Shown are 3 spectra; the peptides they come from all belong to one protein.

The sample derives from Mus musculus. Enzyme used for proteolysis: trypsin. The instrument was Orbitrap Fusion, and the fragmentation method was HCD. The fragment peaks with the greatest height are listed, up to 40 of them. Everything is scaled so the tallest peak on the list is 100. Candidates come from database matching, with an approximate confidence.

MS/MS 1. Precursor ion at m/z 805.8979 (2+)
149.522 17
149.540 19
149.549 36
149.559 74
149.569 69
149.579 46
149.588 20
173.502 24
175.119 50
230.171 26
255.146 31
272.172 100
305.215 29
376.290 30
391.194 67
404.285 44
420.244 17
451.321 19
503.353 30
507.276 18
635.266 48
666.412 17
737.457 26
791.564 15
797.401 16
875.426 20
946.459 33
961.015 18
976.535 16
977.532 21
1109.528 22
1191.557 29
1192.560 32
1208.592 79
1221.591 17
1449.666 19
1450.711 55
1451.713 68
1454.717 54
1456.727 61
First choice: (+304.21)-DSIQLDEDSER, confident, 99%
Ions assigned: 175.119 (y1), 305.215 (whole tag), 391.194 (y3), 420.244 (b1), 507.276 (b2), 635.266 (y5), 976.535 (b6), 1191.557 (y10), 1192.560 (y10 13C)

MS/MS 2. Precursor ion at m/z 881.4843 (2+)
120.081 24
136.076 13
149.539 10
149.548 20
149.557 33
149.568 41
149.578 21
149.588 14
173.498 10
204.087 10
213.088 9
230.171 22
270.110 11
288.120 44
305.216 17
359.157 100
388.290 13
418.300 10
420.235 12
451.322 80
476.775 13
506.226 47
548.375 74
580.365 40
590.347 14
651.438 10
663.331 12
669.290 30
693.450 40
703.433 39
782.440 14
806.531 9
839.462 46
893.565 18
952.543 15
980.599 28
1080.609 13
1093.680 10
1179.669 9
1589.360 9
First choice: (+42.01)-STGAFYISSLLEK(+304.21), confident, 99%
Ions assigned: 120.081 (imm(F)), 136.076 (imm(Y)), 213.088 (b2-H2O), 270.110 (b3-H2O), 288.120 (b3), 305.216 (whole tag), 359.157 (b4), 451.322 (y1), 506.226 (b5), 580.365 (y2), 669.290 (b6), 693.450 (y3), 806.531 (y4), 893.565 (y5), 980.599 (y6), 1093.680 (y7)

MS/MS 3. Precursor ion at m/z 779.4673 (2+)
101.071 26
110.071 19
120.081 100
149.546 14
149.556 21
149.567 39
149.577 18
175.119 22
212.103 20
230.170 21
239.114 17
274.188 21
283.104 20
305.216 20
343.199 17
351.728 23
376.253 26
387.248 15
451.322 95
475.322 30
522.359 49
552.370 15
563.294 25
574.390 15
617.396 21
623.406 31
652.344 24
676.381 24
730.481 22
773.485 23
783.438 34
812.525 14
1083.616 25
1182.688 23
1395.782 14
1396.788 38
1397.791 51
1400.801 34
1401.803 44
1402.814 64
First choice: (+304.21)-AVAALLTNPEVR, confident, 99%
Ions assigned: 175.119 (y1), 274.188 (y2), 305.216 (whole tag), 376.253 (b1), 475.322 (b2), 617.396 (b4), 730.481 (b5), 1083.616 (y10), 1182.688 (y11)

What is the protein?
Cullin-associated NEDD8-dissociated protein 2 (Cand2, Q6ZQ73).

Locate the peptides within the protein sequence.
STGAFYISSLLEK (2-14), DSIQLDEDSER (37-47), AVAALLTNPEVR (1183-1194).

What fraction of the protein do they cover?
They account for 36 of the protein's 1235 residues (3%).